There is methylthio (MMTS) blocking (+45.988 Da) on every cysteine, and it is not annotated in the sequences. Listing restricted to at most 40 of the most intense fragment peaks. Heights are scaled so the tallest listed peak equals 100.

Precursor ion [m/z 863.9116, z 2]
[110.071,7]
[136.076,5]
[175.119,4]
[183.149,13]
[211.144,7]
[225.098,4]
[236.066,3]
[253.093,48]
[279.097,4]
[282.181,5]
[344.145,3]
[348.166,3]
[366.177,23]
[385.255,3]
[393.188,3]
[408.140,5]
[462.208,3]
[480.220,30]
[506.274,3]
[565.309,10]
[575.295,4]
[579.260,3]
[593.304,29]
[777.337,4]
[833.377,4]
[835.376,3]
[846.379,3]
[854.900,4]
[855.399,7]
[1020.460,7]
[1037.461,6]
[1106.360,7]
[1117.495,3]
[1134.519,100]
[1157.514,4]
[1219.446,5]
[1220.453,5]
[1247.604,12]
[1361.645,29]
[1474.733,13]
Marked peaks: 175.119: y1+, 385.255: y3+, 833.377: y7+, 1037.461: y9+, 1134.519: y10+, 1247.604: y11+, 1361.645: y12+, 1474.733: y13+, 253.093: b2+, 366.177: b3+, 480.220: b4+, 593.304: b5+, 1117.495: y10-NH3+, 348.166: b3-H2O+, 462.208: b4-H2O+, 575.295: b5-H2O+, 225.098: a2+, 565.309: a5+, 854.900: precursor-H2O++, 855.399: precursor-NH3++, 183.149: LP-CO internal, 211.144: LP internal, 110.071: immonium H
Proposed peptide: DHINLPGFCGQNPLR 99%
Molecular formula: C74H115N23O21S2 | Monoisotopic mass: 1725.8079 Da | Mass error: +0.4 ppm | Intensity explained: 84% | Bond coverage: 8 of 14 | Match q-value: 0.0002 | Protein's organism: Rattus norvegicus | Observed mass: 1725.809 Da | Order taken from the database: D1-H2, G7-F8, C9-N12, P13-L14

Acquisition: Sample organism: Rattus norvegicus. Digest: trypsin. Instrument and fragmentation method: Orbitrap Exploris 480, HCD.